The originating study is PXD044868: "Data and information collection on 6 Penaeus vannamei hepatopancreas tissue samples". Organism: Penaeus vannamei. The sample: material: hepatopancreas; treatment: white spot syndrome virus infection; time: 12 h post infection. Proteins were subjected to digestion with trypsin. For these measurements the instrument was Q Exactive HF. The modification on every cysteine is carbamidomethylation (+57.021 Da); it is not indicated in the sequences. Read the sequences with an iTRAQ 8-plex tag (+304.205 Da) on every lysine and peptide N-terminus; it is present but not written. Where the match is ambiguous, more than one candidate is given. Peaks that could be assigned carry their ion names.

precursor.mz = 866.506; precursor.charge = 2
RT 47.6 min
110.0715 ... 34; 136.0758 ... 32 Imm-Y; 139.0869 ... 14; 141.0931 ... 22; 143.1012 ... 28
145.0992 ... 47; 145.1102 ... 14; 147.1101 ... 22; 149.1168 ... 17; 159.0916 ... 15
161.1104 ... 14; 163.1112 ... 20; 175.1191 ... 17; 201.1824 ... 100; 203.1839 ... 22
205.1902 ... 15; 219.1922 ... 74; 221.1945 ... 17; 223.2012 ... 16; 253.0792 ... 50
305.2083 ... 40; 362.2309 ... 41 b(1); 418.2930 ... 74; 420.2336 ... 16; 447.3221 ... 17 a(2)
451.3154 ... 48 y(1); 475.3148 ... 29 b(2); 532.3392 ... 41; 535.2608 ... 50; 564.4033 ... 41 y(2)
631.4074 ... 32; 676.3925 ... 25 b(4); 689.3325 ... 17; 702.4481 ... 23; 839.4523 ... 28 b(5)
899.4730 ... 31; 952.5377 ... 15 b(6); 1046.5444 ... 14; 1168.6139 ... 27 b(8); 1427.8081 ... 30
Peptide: GLSNYLTDLK, probability 0.99
Explained intensity: 25%
Bonds covered: 7 of 9
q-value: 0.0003
Protein match: Aminopeptidase (C7M84_014558, A0A423ST31)
Position in protein: 512-521
Observed mass: 1730.997 Da